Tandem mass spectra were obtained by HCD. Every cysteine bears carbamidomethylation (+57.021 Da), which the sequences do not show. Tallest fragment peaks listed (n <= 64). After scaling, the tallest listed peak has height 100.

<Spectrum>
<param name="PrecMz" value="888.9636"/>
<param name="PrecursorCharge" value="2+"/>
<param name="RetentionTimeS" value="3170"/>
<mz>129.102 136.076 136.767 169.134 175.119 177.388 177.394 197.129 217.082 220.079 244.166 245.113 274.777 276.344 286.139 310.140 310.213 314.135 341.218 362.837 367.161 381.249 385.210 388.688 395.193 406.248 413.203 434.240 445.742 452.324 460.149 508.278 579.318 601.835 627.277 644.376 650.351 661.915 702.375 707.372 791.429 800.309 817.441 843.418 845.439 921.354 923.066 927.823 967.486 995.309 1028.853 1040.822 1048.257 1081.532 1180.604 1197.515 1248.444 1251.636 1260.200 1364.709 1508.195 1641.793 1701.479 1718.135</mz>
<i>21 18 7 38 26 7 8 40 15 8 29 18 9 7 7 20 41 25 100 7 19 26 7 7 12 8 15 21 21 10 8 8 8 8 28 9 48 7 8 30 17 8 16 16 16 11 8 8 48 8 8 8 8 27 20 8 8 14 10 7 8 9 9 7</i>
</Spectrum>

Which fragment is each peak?
y3 341.218; y9 967.486; y6 650.351; internal-PVL 310.213; internal-PV 197.129; internal-PV-CO 169.134; y7 707.372; y2 244.166; internal-PYGPPD 627.277; y10 1081.532; internal-PVLA 381.249; b3 314.135; y1-H2O 129.102; internal-PPD 310.140; y11 1180.604; internal-GPPD 367.161; Y immonium 136.076; y16++ 845.439; b4 413.203; b2 217.082; y12 1251.636; b4-H2O 395.193; b5-H2O 508.278; b6-H2O 579.318; y13 1364.709; a4 385.210; a3 286.139

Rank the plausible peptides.
- SEPVLAVNPYGPPDPPK	0.99

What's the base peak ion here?
mz=341.218; ion=y3; description=the last 3 residues (PPK), charge 1+

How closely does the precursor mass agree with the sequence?
Calculated m/z 888.9620 implies an error of +1.8 ppm.

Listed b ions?
b2, b3 and b4.